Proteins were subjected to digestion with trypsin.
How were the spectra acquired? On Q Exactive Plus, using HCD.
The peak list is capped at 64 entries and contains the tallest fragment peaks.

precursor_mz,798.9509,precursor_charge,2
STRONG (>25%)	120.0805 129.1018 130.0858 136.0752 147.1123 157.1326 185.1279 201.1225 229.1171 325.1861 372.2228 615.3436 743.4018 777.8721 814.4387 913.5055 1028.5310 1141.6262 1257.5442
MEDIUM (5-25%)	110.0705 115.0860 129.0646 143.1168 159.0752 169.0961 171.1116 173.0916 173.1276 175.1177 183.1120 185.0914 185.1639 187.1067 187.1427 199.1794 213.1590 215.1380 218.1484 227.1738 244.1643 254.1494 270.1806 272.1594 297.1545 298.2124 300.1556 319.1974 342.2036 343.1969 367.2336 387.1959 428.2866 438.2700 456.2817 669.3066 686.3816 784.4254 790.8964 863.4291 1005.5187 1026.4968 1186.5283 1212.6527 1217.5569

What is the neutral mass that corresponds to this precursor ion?
Result 1595.887 Da; calc: (m/z − 1.00728) × 2.

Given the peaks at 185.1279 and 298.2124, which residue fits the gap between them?
The observed gap, 113.0845, agrees with the residue mass of leucine or isoleucine (L/I), 113.0841.

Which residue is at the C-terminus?
Lysine, symbol K.

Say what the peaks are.
129.1018	y1-H2O
130.0858	y1-NH3
147.1123	y1
157.1326	a2
185.1279	b2
201.1225	y2-NH3
218.1484	y2
254.1494	internal ALS-H2O
272.1594	internal ALS
297.1545	internal PAQ
298.2124	b3
300.1556	internal ALD
319.1974	y3
343.1969	internal ALSA
367.2336	b4-H2O
428.2866	a5
438.2700	b5-H2O
456.2817	b5
615.3436	y6
686.3816	y7
743.4018	y8
814.4387	y9
913.5055	y10
1028.5310	y11
1141.6262	y12
1212.6527	y13

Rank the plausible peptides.
#1 LALSALDVAGAPAQTAK, probability 99%